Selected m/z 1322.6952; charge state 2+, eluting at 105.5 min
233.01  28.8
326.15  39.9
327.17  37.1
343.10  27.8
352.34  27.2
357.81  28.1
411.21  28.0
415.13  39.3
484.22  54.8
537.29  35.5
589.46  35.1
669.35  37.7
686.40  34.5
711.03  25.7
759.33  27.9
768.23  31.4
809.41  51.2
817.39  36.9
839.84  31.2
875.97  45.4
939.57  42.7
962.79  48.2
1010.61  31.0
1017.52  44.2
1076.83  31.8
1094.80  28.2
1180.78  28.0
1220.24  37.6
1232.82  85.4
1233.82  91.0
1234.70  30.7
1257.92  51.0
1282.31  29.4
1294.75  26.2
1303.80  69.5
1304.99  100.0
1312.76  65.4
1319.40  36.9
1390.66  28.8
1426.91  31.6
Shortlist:
#1 LIVILNDNDMSIAPPVGAMSAYLAR | 0.60
Neutral mass: 2643.376 Da
Identified fragments:
1232.82 → y12
1303.80 → y13
939.57 → y9
326.15 → b3
1010.61 → b9
1094.80 → y21-H2O^2
411.21 → a4

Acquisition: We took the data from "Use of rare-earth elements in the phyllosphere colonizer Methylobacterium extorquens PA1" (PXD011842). Sampled organism(s): Methylorubrum extorquens PA1. Recorded for this sample: strain: PA1; material: bacterial cells. Digested with trypsin. For these measurements the instrument was Orbitrap Fusion and fragmentation was done by HCD. Low-resolution MS/MS; allow 0.5 m/z on fragment masses.